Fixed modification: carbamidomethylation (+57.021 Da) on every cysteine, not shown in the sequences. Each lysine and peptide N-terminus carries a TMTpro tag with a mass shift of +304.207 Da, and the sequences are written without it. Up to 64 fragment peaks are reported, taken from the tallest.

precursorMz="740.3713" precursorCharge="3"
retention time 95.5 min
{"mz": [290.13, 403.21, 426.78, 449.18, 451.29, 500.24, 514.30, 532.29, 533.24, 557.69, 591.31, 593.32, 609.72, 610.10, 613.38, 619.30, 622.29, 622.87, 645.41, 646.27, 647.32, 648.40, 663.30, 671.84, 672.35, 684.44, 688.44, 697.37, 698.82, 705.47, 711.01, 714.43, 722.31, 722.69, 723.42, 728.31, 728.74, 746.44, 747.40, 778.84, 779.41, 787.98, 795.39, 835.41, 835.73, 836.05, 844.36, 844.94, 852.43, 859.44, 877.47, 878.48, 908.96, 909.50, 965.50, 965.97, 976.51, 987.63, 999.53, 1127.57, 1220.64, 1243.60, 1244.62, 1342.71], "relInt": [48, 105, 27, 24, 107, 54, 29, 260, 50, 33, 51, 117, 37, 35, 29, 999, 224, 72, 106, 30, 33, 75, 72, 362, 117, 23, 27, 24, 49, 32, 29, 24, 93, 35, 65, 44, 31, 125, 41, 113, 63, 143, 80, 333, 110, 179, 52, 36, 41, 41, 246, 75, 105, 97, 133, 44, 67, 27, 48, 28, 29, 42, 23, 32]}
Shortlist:
#1 TGQGFGFDEVMTLELDR (99%)
Modifications: only the fixed ones; Molecular formula: C91[13C]7H152N22[15N]2O32S; Intensity explained: 49%; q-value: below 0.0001; Protein: TerD domain-containing protein (KY5_5934c, A0A291QH69); Position in protein: 68-84; Order not fixed by the main ion series: T1-Q3, D8-E9, D16-R17
Ions assigned: 290.13 y2 | 403.21 y3 | 532.29 y4 | 645.41 y5 | 746.44 y6 | 877.47 y7 | 976.51 y8 | 1220.64 y10 | 684.44 y11++ | 591.31 b3 | 648.40 b4 | 795.39 b5 | 852.43 b6 | 999.53 b7 | 1243.60 b9 | 622.29 b9++ | 1342.71 b10 | 671.84 b10++ | 787.98 b12++ | 908.96 b14++ | 965.50 b15++ | 514.30 y4-H2O | 859.44 y7-H2O | 613.38 b9-H2O++ | 778.84 b12-H2O++ | 835.73 b13-H2O++ | 533.24 y4 iso1 | 646.27 y5 iso1 | 747.40 y6 iso1 | 878.48 y7 iso1 | 1244.62 b9 iso1

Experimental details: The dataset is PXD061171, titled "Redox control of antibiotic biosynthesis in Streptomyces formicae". The sample derives from Streptomyces formicae. Sample details: material: whole-cell biomass; medium: SFM agar; time: 5 days growth. Digestion of the proteins employed trypsin. Fragmentation was carried out by CID, with Orbitrap Eclipse as the instrument. Expect fragment mass errors of up to 0.5 m/z.